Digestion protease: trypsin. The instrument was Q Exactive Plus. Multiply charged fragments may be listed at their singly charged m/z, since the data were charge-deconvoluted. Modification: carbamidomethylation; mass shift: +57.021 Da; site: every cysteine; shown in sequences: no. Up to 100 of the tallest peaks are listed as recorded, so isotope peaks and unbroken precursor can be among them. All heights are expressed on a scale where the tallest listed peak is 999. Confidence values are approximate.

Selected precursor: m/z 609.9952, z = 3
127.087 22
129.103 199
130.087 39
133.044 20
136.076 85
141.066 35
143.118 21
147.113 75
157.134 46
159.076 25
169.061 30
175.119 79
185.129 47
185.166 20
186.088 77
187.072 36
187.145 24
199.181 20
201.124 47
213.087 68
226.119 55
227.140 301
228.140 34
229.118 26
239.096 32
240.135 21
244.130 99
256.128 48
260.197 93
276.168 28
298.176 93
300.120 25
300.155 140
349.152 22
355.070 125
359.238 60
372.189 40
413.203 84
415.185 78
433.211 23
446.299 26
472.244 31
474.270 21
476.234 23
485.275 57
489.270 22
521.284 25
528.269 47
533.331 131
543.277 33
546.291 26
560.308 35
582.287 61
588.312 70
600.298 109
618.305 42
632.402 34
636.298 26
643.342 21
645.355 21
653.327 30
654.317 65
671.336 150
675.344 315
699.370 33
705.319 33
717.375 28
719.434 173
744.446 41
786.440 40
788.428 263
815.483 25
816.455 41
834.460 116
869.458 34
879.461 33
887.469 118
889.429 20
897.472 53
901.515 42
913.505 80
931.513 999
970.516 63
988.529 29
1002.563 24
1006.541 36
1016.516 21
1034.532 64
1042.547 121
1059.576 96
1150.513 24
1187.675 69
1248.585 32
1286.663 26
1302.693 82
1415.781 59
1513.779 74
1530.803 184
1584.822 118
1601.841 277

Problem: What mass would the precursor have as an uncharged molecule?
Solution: The m/z less the proton mass (1.00728), all multiplied by 3, is 1826.964 Da.

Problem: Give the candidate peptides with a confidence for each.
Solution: [Acetyl]-AIADLDKQPDSVSSVLK (99%)

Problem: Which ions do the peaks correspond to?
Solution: 129.103 y1-18; 130.087 y1-17; 147.113 y1; 157.134 int(IA-28); 159.076 int(AD-28); 185.129 int(IA); 187.072 int(AD); 201.124 int(DL-28); 213.087 int(PD); 226.119 int(QP); 227.140 b2; 228.140 b2 iso1; 229.118 int(DL); 244.130 int(DK); 260.197 y2; 298.176 b3; 300.120 int(PDS); 300.155 int(IAD); 372.189 int(DKQ); 413.203 b4; 415.185 int(ADLD); 446.299 y4; 472.244 int(DLDK); 485.275 int(LDKQ); 521.284 y10-18^2; 533.331 y5; 632.402 y6; 643.342 y12-17^2; 719.434 y7; 816.455 y8-18; 834.460 y8; 879.461 b8-18; 897.472 b8; 913.505 y9-18; 931.513 y9; 1042.547 y10-17; 1059.576 y10; 1187.675 y11; 1302.693 y12; 1415.781 y13; 1513.779 y14-17; 1530.803 y14; 1584.822 y15-17; 1601.841 y15

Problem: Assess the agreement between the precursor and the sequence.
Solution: The m/z calculates to 609.9948, so the error is +0.7 ppm.

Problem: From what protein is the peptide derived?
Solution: HTH-type transcriptional regulator KdgR (TUM16652_23670, A0ABD0BU97), residues 2 to 18 (other genes whose proteins hold it: 6).

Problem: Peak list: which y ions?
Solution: y1, y2, y4, y5, y6, y7, y8, y9, y10, y11, y12, y13, y14 and y15.

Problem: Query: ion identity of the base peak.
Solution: Peak m/z 931.513 -> y9: the last 9 residues (PDSVSSVLK), charge 1+.